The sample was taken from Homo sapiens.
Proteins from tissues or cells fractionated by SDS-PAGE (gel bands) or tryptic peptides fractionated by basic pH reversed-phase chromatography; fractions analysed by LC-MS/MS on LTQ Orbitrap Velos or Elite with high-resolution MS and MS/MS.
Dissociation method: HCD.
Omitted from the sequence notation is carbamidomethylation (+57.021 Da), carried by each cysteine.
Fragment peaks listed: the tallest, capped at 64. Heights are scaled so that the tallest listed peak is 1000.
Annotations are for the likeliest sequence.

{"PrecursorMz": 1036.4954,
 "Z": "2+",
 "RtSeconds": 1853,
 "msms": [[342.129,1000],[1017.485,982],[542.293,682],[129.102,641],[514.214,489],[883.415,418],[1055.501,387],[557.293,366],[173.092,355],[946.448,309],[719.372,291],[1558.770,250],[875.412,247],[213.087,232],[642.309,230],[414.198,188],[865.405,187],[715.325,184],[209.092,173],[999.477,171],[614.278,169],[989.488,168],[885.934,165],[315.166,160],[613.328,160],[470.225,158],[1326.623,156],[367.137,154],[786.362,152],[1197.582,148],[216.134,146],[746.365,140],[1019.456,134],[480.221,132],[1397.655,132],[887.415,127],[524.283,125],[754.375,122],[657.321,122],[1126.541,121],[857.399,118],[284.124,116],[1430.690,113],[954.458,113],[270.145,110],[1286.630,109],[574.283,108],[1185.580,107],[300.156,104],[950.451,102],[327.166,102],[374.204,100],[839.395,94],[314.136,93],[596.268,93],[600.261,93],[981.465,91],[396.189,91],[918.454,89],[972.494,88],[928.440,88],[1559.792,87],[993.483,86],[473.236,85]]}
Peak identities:
m/z 342.13: int. PDE
m/z 1017.49: b11
m/z 542.29: int. PATGSK
m/z 514.21: y5
m/z 1055.50: y11
m/z 173.09: y2
m/z 946.45: b10
m/z 1558.77: b17
m/z 875.41: b9
m/z 213.09: int. PD
m/z 642.31: y6
m/z 414.20: int. PATGS
m/z 999.48: b11-H2O
m/z 989.49: a11
m/z 885.93: b19^2
m/z 315.17: b3
m/z 470.23: int. KPDE
m/z 1326.62: y14
m/z 786.36: y8
m/z 1197.58: y13
m/z 216.13: int. SK
m/z 746.37: b8
m/z 1397.66: y15
m/z 887.42: y9
m/z 657.32: b7-H2O
m/z 1126.54: y12
m/z 857.40: b9-H2O
m/z 284.12: y3-H2O
m/z 1430.69: b16
m/z 270.15: int. PAT
m/z 1286.63: b14
m/z 574.28: b6
m/z 1185.58: b13
m/z 950.45: b20^2
m/z 327.17: int. PATG
m/z 374.20: int. TGSK
m/z 918.45: a10
m/z 928.44: b10-H2O
m/z 473.24: b5
Rank 1: KGEGTTTAEAAPATGSKPDEPG, high
Mass error: +2.7 ppm
Bonds covered: 14 of 21
Observed mass: 2070.976 Da
Stretches of unproven order: K1-E3, G4-T5, P12-A13, G15-S16, P18-D19, P21-G22